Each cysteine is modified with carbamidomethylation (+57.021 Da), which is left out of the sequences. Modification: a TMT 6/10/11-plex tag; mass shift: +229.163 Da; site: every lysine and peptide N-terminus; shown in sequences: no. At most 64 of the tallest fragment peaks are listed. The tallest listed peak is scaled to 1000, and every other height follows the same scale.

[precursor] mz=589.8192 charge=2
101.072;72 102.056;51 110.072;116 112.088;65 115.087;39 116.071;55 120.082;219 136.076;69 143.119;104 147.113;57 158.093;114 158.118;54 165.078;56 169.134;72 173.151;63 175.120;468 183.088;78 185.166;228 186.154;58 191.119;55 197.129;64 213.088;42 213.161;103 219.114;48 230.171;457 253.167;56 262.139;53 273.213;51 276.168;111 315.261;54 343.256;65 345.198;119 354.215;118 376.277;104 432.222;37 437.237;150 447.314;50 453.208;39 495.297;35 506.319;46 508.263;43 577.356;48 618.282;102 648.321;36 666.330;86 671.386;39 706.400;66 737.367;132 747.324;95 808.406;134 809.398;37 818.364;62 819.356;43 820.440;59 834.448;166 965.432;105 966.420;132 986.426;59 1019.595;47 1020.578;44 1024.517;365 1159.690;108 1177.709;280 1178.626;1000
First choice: DYASAAPVR
Estimated confidence: fairly confident
Could also be: none in contention
Modifications: only the fixed ones | Monoisotopic mass: 1177.6294 Da | Share of listed intensity explained: 29% | From protein: Transglutaminase family protein (H16_A1182, Q0KCE8) | Species: Cupriavidus necator | Stretches of unproven order: A3-S4, P7-V8
Fragment ions: 175.120 = y1+, 230.171 = tag ion, 834.448 = y8+, 808.406 = b6+, 737.367 = b5+, 345.198 = b1+, 354.215 = y3-NH3+, 158.093 = y1-NH3+, 666.330 = b4+, 136.076 = immonium Y, 112.088 = immonium R-NH3, 508.263 = b2+, 671.386 = y7+, 648.321 = b4-H2O+

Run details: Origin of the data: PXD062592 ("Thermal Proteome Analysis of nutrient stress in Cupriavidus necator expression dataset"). Source organism: Cupriavidus necator H16. Conditions of this sample: strain: H16; material: cells. Digestion enzyme: trypsin. Measurements were performed with Q Exactive as the instrument. Multiply charged fragments may be listed at their singly charged m/z, since the data were charge-deconvoluted.